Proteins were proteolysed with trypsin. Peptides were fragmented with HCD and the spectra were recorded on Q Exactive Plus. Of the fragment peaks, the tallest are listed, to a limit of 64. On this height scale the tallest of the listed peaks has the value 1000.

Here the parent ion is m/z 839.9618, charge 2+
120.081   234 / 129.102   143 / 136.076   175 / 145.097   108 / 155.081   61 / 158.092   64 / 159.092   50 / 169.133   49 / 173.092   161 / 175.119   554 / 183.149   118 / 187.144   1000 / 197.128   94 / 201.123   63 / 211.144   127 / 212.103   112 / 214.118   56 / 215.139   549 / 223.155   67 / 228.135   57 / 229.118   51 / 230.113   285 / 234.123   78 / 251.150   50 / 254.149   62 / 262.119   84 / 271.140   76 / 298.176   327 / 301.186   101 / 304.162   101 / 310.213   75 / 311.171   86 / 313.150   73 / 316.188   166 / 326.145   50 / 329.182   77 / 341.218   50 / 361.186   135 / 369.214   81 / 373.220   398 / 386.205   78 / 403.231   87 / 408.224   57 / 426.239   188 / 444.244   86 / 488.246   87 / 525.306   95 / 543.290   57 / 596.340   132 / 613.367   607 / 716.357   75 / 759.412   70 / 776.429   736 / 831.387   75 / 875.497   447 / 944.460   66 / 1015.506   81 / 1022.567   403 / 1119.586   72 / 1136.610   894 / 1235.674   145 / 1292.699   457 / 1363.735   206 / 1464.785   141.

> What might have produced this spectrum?
1) TLTAGVNFVYPIVER - 0.99

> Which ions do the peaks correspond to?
[(120.081, "imm. F"), (136.076, "imm. Y"), (145.097, "int TA-28"), (155.081, "int TA-18"), (158.092, "y1-17"), (173.092, "int TA"), (175.119, "y1"), (183.149, "int PI-28"), (187.144, "a2"), (197.128, "b2-18"), (201.123, "int VE-28"), (211.144, "int PI"), (212.103, "int TAG-18"), (214.118, "int VN"), (215.139, "b2"), (228.135, "int AGV"), (229.118, "int VE"), (230.113, "int TAG"), (234.123, "int NF-28"), (262.119, "int NF"), (271.140, "int GVN"), (298.176, "b3-18"), (304.162, "y2"), (310.213, "int PIV"), (316.188, "b3"), (329.182, "int TAGV"), (361.186, "int VNF"), (369.214, "b4-18"), (386.205, "y3-17"), (403.231, "y3"), (426.239, "b5-18"), (444.244, "b5"), (525.306, "b6-18"), (596.340, "y5-17"), (613.367, "y5"), (776.429, "y6"), (875.497, "y7"), (1022.567, "y8"), (1119.586, "y9-17"), (1136.610, "y9"), (1235.674, "y10"), (1292.699, "y11"), (1363.735, "y12"), (1464.785, "y13")]